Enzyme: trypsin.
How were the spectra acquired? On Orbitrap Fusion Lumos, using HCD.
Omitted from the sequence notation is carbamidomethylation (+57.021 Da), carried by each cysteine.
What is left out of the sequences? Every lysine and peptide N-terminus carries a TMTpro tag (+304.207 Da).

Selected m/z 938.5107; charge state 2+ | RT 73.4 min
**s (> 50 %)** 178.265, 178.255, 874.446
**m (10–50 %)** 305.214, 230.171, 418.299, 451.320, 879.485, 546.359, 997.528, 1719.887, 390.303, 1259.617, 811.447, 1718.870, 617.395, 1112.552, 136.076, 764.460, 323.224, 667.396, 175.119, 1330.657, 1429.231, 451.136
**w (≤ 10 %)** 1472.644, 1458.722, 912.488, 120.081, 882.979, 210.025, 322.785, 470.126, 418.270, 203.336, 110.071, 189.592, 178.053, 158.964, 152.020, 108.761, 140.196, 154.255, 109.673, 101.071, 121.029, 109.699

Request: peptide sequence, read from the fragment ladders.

The precursor m/z of 938.5107 at charge 2+ translates to a neutral mass of 1875.007 Da.

y ions: C-terminus first, starting mass water plus a proton (19.018):
y1 451.320: +432.302 = K(+304.21)
y3 667.396: +216.076 = possibly D + T, or E + S (order not shown)
y5 811.447: +144.051 = possibly G + S (order not shown)
y6 997.528: +186.081 = W
y7 1112.552: +115.024 = D
y8 1259.617: +147.065 = F
y9 1330.657: +71.040 = A
y10 1458.722: +128.065 = Q
Mass difference, last y ion to MH+: 417.29 = L/I with the terminal +304.21

From a start of one proton (1.007), the b ions read from the N-terminal end:
b1 418.299: +417.292 = L/I with the terminal +304.21
b2 546.359: +128.060 = Q
b3 617.395: +71.036 = A
b4 764.460: +147.065 = F
b5 879.485: +115.025 = D

The steps fix LQAFDW[144.051 Da][216.076 Da]K, where a mass stands for residues that they leave open. Any L could be I.

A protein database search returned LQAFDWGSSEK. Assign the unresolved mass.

144.051 = GS (calculated 144.053)
216.076 = SE (calculated 216.075)
Its calculated mass is 1875.002 Da, and the precursor gives 1875.007.

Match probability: 99%
Identified fragments: 451.320 (y1+), 667.396 (y3+), 811.447 (y5+), 997.528 (y6+), 1112.552 (y7+), 1259.617 (y8+), 1330.657 (y9+), 1458.722 (y10+), 418.299 (b1+), 546.359 (b2+), 617.395 (b3+), 764.460 (b4+), 879.485 (b5+), 390.303 (a1+), 101.071 (Q immonium), 120.081 (F immonium), 305.214 (whole tag)